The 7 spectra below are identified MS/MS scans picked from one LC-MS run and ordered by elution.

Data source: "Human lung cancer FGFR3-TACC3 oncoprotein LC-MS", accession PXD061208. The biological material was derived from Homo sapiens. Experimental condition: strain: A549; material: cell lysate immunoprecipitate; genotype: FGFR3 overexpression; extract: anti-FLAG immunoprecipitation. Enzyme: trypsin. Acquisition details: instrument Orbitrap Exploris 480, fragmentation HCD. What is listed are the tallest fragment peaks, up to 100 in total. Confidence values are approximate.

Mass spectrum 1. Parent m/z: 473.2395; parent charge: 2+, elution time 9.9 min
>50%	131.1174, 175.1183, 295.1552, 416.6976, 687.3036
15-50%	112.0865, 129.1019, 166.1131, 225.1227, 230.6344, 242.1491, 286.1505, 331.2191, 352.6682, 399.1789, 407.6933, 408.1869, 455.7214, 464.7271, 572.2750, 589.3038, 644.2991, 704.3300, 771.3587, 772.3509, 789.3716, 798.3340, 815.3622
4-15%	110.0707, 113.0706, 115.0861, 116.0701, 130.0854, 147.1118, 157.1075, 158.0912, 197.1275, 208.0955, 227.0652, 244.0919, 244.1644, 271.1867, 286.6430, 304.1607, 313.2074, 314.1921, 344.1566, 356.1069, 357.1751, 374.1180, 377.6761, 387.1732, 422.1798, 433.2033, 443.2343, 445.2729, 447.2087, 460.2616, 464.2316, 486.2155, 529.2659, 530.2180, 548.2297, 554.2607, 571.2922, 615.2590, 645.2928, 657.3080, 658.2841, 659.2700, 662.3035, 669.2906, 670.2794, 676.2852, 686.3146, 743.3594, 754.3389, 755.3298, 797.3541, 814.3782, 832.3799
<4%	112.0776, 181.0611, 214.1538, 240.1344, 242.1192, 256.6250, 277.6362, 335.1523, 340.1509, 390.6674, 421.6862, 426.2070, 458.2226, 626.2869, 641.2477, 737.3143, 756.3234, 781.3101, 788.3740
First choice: LQDEERR (secure)
Fragment ions:
* 112.0865 = immonium R-NH3
* 157.1075 = y1-H2O
* 158.0912 = y1-NH3
* 175.1183 = y1
* 214.1538 = a2
* 225.1227 = b2-NH3
* 242.1491 = b2
* 244.0919 = QD internal
* 286.1505 = y4-H2O++
* 286.6430 = y4-NH3++
* 295.1552 = y4++
* 313.2074 = y2-H2O
* 314.1921 = y2-NH3
* 331.2191 = y2
* 340.1509 = b3-NH3
* 344.1566 = y5-NH3++
* 352.6682 = y5++
* 356.1069 = DEE-H2O internal
* 357.1751 = b3
* 374.1180 = DEE internal
* 407.6933 = y6-H2O++
* 408.1869 = y6-NH3++
* 416.6976 = y6++
* 443.2343 = y3-NH3
* 458.2226 = a4
* 460.2616 = y3
* 464.2316 = precursor-H2O++
* 464.7271 = precursor-NH3++
* 486.2155 = b4
* 530.2180 = DEER internal
* 571.2922 = y4-H2O
* 572.2750 = y4-NH3
* 589.3038 = y4
* 615.2590 = b5
* 686.3146 = y5-H2O
* 687.3036 = y5-NH3
* 704.3300 = y5
* 754.3389 = b6-NH3
* 771.3587 = b6
* 814.3782 = y6-H2O
* 815.3622 = y6-NH3
* 832.3799 = y6

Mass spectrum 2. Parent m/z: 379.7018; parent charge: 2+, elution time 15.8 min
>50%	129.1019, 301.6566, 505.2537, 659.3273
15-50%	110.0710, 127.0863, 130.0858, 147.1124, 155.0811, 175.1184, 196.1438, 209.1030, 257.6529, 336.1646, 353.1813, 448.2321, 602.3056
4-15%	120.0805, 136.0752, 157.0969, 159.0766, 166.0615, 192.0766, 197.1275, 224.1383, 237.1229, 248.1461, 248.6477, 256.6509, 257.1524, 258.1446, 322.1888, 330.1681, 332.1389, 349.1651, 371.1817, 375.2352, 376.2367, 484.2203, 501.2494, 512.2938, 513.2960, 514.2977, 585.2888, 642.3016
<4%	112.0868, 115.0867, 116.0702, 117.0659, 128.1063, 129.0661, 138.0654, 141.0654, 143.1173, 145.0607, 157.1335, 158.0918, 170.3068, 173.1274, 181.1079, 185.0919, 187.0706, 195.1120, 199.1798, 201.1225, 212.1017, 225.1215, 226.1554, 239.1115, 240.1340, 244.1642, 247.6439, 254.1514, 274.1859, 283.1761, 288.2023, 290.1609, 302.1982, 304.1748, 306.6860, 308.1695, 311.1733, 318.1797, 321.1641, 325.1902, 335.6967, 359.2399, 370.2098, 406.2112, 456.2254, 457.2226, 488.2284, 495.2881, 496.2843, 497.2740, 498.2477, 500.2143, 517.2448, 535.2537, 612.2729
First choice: VGPGVC[+71.0371]R (probable)
Fragment ions:
* 112.0868 = immonium R-NH3
* 127.0863 = GP-CO internal
* 129.1019 = a2
* 155.0811 = GP internal
* 157.0969 = b2
* 158.0918 = y1-NH3
* 175.1184 = y1
* 212.1017 = GPG internal
* 226.1554 = a3
* 254.1514 = b3
* 283.1761 = a4
* 301.6566 = y5++
* 311.1733 = b4
* 330.1681 = y6++
* 332.1389 = y2-NH3
* 349.1651 = y2
* 448.2321 = y3
* 488.2284 = y4-NH3
* 505.2537 = y4
* 602.3056 = y5
* 642.3016 = y6-NH3
* 659.3273 = y6

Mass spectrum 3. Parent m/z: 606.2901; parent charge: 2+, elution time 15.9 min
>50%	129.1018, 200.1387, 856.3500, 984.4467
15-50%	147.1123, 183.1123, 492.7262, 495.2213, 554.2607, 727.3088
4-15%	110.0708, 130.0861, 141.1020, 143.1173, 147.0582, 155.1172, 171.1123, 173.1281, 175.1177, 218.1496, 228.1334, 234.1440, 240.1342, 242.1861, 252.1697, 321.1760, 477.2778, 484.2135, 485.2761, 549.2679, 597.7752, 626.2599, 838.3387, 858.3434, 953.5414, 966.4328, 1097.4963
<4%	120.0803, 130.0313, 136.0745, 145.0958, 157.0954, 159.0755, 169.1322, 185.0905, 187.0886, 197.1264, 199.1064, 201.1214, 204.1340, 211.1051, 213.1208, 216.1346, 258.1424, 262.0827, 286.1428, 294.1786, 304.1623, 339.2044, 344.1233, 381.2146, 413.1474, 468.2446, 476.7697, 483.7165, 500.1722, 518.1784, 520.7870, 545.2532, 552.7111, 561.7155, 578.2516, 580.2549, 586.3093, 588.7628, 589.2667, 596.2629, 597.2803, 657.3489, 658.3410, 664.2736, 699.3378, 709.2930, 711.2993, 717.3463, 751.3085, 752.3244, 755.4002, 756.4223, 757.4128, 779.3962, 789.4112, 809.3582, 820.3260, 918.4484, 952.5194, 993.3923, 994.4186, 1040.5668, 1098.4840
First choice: NLKETMC[+71.0371]SSK (probable)
Fragment ions:
* 129.1018 = y1-H2O
* 130.0861 = y1-NH3
* 147.1123 = y1
* 200.1387 = a2
* 211.1051 = b2-NH3
* 216.1346 = y2-H2O
* 228.1334 = b2
* 234.1440 = y2
* 240.1342 = KE-H2O internal
* 242.1861 = LK internal
* 258.1424 = KE internal
* 262.0827 = C[+71.0371]S internal
* 321.1760 = y3
* 339.2044 = b3-NH3
* 468.2446 = b4-NH3
* 483.7165 = y8-H2O++
* 484.2135 = y8-NH3++
* 492.7262 = y8++
* 495.2213 = y4
* 549.2679 = y9++
* 597.2803 = precursor-H2O++
* 597.7752 = precursor-NH3++
* 626.2599 = y5
* 709.2930 = y6-H2O
* 727.3088 = y6
* 838.3387 = y7-H2O
* 856.3500 = y7
* 966.4328 = y8-H2O
* 984.4467 = y8

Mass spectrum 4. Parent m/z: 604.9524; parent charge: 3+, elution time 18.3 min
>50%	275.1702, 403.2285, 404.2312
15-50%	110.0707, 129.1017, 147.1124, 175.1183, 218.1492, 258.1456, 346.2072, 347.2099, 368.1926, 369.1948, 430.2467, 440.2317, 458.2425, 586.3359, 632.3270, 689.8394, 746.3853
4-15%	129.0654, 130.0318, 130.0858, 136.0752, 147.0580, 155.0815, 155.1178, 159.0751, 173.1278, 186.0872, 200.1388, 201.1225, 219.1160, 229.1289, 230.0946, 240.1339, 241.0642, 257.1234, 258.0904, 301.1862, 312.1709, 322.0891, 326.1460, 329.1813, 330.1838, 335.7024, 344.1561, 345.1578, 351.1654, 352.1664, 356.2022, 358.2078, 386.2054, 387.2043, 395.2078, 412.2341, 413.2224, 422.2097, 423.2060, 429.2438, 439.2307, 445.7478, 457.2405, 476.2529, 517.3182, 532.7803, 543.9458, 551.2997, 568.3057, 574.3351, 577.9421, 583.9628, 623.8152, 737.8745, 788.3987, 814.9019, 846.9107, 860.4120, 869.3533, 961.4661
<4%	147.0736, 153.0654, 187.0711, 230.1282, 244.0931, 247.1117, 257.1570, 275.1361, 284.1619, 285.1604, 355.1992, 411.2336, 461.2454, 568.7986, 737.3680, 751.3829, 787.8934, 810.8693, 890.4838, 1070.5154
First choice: C[+71.0371]M[+15.9949]IDQAHQEERPIR (probable)
Fragment ions:
* 110.0707 = immonium H
* 147.0580 = a1
* 175.1183 = y1
* 258.0904 = b2-CH4SO
* 322.0891 = b2
* 335.7024 = y5++
* 532.7803 = y8++
* 568.3057 = y9++
* 623.8152 = y10-NH3++
* 632.3270 = y10++
* 689.8394 = y11++
* 737.3680 = y12-H2O++
* 737.8745 = y12-NH3++
* 746.3853 = y12++
* 810.8693 = b13-H2O++

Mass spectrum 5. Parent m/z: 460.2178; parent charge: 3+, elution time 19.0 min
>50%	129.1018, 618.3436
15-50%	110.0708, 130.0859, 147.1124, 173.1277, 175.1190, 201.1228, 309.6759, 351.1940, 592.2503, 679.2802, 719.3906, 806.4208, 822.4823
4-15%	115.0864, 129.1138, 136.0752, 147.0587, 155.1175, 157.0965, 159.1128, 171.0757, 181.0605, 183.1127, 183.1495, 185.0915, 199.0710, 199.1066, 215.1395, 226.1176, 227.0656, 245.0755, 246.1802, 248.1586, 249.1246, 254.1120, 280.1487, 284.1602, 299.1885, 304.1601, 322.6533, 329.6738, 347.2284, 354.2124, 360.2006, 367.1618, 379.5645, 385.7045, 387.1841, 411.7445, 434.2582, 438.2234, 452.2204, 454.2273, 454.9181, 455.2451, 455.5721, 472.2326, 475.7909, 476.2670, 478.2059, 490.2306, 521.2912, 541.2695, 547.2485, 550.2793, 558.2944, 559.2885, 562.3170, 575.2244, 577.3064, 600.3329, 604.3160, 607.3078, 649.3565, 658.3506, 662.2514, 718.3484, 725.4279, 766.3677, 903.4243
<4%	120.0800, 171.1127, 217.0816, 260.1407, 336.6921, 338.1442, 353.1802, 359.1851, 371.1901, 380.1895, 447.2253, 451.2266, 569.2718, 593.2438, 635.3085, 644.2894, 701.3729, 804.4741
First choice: MKETPLSNC[+71.0371]ER (probable)
Fragment ions:
* 129.1138 = immonium R
* 175.1190 = y1
* 260.1407 = b2
* 304.1601 = y2
* 451.2266 = b8++
* 478.2059 = y3
* 490.2306 = b4
* 569.2718 = b5-H2O
* 575.2244 = y4-NH3
* 592.2503 = y4
* 662.2514 = y5-NH3
* 679.2802 = y5

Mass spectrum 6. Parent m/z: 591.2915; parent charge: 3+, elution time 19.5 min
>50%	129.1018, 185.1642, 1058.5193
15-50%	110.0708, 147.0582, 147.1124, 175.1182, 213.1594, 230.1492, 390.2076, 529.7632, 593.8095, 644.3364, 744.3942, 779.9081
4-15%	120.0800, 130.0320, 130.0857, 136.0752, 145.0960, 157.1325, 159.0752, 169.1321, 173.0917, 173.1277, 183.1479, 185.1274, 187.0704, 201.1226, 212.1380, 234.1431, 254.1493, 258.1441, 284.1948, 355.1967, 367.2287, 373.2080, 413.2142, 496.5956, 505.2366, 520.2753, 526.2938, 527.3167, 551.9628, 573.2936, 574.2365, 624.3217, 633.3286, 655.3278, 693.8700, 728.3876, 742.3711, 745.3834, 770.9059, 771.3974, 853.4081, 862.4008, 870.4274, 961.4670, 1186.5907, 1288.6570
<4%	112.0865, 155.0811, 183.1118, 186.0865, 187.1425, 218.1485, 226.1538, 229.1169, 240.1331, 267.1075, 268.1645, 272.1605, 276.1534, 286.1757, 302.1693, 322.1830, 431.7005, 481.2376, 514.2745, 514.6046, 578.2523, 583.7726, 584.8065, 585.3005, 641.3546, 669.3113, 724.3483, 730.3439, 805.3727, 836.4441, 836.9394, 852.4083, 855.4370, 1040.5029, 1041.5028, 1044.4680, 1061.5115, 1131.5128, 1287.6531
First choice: KVLDANSC[+71.0371]QSELHEK (probable)
Fragment ions:
* 110.0708 = immonium H
* 129.1018 = y1-H2O
* 130.0857 = y1-NH3
* 147.1124 = y1
* 258.1441 = y2-H2O
* 276.1534 = y2
* 413.2142 = y3
* 526.2938 = y4
* 527.3167 = b5
* 585.3005 = precursor-H2O+++
* 641.3546 = b6
* 724.3483 = y6-H2O
* 728.3876 = b7
* 742.3711 = y6
* 852.4083 = y7-H2O
* 853.4081 = y7-NH3
* 870.4274 = y7
* 1044.4680 = y8
* 1131.5128 = y9

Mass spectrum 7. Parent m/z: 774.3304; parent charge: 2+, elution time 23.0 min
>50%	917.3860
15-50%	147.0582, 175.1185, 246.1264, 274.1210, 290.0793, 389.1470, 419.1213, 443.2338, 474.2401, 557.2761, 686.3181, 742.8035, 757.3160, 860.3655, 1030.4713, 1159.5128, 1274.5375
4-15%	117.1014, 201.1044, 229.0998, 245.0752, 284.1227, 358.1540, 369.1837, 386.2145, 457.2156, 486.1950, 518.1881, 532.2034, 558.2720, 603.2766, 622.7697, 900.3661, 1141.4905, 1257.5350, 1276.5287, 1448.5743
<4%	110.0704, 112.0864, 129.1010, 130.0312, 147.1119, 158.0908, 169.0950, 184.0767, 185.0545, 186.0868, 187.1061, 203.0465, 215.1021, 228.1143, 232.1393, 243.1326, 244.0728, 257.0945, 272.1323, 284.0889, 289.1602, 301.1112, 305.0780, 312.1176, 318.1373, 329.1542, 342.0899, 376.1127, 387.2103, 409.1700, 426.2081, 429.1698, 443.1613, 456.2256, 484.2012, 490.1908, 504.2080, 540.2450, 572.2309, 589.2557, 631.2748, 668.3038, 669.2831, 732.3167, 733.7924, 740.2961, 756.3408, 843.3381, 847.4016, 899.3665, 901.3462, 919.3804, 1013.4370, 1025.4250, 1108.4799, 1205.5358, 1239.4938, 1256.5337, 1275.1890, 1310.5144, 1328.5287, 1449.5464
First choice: VC[+71.0371]DELGC[+71.0371]ENGPGGR (probable)
Fragment ions:
* 112.0864 = immonium R-NH3
* 158.0908 = y1-NH3
* 175.1185 = y1
* 232.1393 = y2
* 243.1326 = EL internal
* 245.0752 = DE internal
* 246.1264 = a2
* 272.1323 = y3-NH3
* 274.1210 = b2
* 289.1602 = y3
* 290.0793 = C[+71.0371]D internal
* 301.1112 = ENG internal
* 369.1837 = y4-NH3
* 386.2145 = y4
* 389.1470 = b3
* 419.1213 = C[+71.0371]DE internal
* 426.2081 = y5-NH3
* 443.2338 = y5
* 490.1908 = a4
* 518.1881 = b4
* 532.2034 = C[+71.0371]DEL internal
* 540.2450 = y6-NH3
* 557.2761 = y6
* 603.2766 = a5
* 631.2748 = b5
* 668.3038 = y7-H2O
* 686.3181 = y7
* 843.3381 = y8-NH3
* 860.3655 = y8
* 899.3665 = y9-H2O
* 900.3661 = y9-NH3
* 917.3860 = y9
* 1013.4370 = y10-NH3
* 1030.4713 = y10
* 1141.4905 = y11-H2O
* 1159.5128 = y11
* 1256.5337 = y12-H2O
* 1274.5375 = y12
* 1448.5743 = y13